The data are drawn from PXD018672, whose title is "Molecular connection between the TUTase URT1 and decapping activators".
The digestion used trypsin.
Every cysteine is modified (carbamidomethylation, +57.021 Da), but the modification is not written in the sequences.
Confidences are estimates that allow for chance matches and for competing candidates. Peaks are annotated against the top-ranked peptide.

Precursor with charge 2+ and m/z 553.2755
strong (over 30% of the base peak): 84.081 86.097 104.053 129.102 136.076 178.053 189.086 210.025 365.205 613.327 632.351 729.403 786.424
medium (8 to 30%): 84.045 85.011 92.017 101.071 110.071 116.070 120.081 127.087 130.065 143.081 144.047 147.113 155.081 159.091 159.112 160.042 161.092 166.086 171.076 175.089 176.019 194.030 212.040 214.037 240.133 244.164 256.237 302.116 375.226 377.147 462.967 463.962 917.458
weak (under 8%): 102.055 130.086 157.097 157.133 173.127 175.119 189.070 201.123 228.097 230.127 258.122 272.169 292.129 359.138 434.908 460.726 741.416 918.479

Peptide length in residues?
10 residues.

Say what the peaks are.
166.086 [y1 +F], 632.351 [y5], 729.403 [y6 +P], 365.205 [y6++], 786.424 [y7 +G], 917.458 [y8 +M], 189.086 [b2 +ST], 377.147 [b4 +MG], 171.076 [b2-H2O], 302.116 [b3-H2O], 359.138 [b4-H2O], 161.092 [a2], 292.129 [a3], 104.053 [imm(M)], 120.081 [imm(F)]

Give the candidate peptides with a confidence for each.
  STMGPPNRVF (0.99)

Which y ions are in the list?
y1, y5, y6, y7 and y8.